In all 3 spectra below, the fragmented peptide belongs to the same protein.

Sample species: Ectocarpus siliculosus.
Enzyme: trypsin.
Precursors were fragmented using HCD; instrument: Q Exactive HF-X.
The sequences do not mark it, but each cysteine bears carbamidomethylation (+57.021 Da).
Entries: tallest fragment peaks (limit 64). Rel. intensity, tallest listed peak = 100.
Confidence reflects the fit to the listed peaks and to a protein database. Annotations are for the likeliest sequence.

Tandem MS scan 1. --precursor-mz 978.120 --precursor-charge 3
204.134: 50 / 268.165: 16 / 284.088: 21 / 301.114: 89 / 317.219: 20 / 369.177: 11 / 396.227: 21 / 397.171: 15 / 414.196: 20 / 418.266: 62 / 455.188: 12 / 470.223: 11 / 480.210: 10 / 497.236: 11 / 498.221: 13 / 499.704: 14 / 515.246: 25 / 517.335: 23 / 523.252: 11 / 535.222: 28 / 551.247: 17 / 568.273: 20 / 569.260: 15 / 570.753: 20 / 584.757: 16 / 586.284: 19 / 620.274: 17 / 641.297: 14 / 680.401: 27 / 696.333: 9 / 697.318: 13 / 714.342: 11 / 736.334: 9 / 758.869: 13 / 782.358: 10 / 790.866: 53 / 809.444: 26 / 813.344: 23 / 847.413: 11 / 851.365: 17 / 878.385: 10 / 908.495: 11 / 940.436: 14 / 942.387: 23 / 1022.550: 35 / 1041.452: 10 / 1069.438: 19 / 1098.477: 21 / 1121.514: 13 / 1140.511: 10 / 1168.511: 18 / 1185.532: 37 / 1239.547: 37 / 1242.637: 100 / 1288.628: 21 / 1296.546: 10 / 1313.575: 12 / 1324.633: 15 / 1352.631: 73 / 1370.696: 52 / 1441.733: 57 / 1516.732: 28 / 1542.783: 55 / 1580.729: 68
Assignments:
y5: 641.30
y7 +GD: 813.34
y8 +E: 942.39
y9 +V: 1041.45
y10 +G: 1098.48
y12 +QS: 1313.58
y15 +PGL: 1580.73
y15++: 790.87
y16++ +L: 847.41
b8: 736.33
b9 +D: 851.37
b10++ +M[+15.9949]: 499.70
b11 +A: 1069.44
b11++: 535.22
b12 +V: 1168.51
b12++: 584.76
b13 +A: 1239.55
b13++: 620.27
b14 +L: 1352.63
y8-CH4SO: 878.39
y11-CH4SO: 1121.51
y12-NH3: 1296.55
y15-CH4SO: 1516.73
y15-CH4SO++: 758.87
y15-NH3++: 782.36
b14-CH4SO: 1288.63
a12: 1140.51
a14: 1324.63
int(LPG): 268.17
int(PGLQ): 396.23
Assignment: GRGGSTGYDM[+15.9949]AVALPGLQSGVEGDAEM[+15.9949]FK (99%)
Likely interfering peptide: GNELTAQGYNVEYVTIGK (2+), giving y2 204.13, b3 301.11, y3 317.22, b4 414.20, y4 418.27, b5 515.25, y5 517.34, b6 586.28, y6 680.40, b7 714.34, y7 809.44, y9 1022.55, y11 1242.64, y12 1370.70, y13 1441.73, y14 1542.78

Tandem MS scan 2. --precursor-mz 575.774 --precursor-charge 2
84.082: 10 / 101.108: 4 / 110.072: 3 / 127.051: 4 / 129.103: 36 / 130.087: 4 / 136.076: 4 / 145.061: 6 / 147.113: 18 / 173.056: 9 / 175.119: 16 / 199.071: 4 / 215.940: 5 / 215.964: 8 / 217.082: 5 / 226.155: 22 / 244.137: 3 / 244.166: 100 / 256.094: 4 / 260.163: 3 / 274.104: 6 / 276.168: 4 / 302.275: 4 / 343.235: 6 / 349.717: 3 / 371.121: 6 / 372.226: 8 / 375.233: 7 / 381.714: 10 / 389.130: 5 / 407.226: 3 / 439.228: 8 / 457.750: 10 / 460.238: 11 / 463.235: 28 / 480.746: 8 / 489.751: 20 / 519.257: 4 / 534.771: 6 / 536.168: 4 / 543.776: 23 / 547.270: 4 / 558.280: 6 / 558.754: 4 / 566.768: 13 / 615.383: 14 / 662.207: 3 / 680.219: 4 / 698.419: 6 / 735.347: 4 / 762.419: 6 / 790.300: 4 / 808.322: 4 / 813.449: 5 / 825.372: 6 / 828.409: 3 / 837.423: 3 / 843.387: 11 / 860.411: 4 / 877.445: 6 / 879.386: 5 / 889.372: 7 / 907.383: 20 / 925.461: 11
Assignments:
y1 +K: 147.11
y2 +P: 244.17
y3 +V: 343.24
y6 +GSK: 615.38
y7 +M[+15.9949]: 762.42
y7++: 381.71
y8 +D: 877.45
y8++: 439.23
y9++ +T: 489.75
y10++ +D: 547.27
b2 +GD: 173.06
b3 +T: 274.10
b4 +D: 389.13
b5 +M[+15.9949]: 536.17
b7 +GS: 680.22
b8 +K: 808.32
b9 +V: 907.38
y1-H2O: 129.10
y1-NH3: 130.09
y2-H2O: 226.16
y7-CH4SO: 698.42
y7-CH4SO++: 349.72
y8-CH4SO: 813.45
y8-CH4SO++: 407.23
y9-CH4SO++: 457.75
y9-H2O++: 480.75
b3-H2O: 256.09
b4-H2O: 371.12
b7-H2O: 662.21
b8-H2O: 790.30
b9-CH4SO: 843.39
b9-H2O: 889.37
a2: 145.06
a9: 879.39
precursor-CH4SO++: 543.78
precursor-H2O++: 566.77
int(DT-H2O): 199.07
int(DT): 217.08
int(GSKV): 372.23
imm(K-NH3): 84.08
imm(K): 101.11
Assignment: GDTDM[+15.9949]GSKVPK (99%)

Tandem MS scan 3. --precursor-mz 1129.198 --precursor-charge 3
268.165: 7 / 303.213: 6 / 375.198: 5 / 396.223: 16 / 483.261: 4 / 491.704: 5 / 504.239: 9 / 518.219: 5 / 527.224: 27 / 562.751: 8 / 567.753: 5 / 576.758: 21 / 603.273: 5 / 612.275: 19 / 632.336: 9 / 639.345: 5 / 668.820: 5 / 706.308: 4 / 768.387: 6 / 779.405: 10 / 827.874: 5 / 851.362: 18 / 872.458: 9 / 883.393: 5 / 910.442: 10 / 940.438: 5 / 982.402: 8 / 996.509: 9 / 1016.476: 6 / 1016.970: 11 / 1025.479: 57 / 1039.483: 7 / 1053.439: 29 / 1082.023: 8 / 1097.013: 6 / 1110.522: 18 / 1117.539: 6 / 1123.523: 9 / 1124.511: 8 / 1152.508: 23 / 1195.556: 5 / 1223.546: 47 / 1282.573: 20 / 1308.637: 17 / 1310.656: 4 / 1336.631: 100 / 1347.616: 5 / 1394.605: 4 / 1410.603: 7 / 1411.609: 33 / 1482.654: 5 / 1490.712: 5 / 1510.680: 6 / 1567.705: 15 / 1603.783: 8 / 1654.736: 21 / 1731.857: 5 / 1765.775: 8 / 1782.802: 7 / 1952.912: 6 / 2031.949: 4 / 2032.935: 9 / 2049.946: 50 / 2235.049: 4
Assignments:
y3 +NNK: 375.20
y4 +E: 504.24
y5 +K: 632.34
y6 +F: 779.41
y7 +M: 910.44
y8 +E: 1039.48
y9 +A: 1110.52
y11 +GD: 1282.57
y12 +E: 1411.61
y12++: 706.31
y13 +V: 1510.68
y14 +G: 1567.71
y15 +S: 1654.74
y15++: 827.87
y16 +Q: 1782.80
y18 +GL: 1952.91
y19 +P: 2049.95
y19++: 1025.48
y20++ +L: 1082.02
y21++ +A: 1117.54
b9: 851.36
b10 +M: 982.40
b10++: 491.70
b11 +A: 1053.44
b11++: 527.22
b12 +V: 1152.51
b12++: 576.76
b13 +A: 1223.55
b13++: 612.28
b14 +L: 1336.63
b14++: 668.82
b16 +PG: 1490.71
b17 +L: 1603.78
b18 +Q: 1731.86
y16-NH3: 1765.78
y16-NH3++: 883.39
y19-H2O: 2031.95
y19-NH3: 2032.94
y19-H2O++: 1016.48
y19-NH3++: 1016.97
b11-H2O++: 518.22
b12-H2O++: 567.75
b13-H2O++: 603.27
a12: 1124.51
a13: 1195.56
a14: 1308.64
precursor-NH3+++: 1123.52
int(LPG): 268.17
int(PGLQ): 396.22
Assignment: GRGGSTGYDMAVALPGLQSGVEGDAEMFKENNK (99%)

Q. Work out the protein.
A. Manganese stabilising protein (PsbO, D8LG03).

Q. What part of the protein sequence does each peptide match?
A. GRGGSTGYDMAVALPGLQSGVEGDAEMFK (237-265), GRGGSTGYDMAVALPGLQSGVEGDAEMFKENNK (237-269), GDTDMGSKVPK (302-312).

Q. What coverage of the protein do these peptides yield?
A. Of the 325 residues in the protein, the peptides cover 44, or 14%.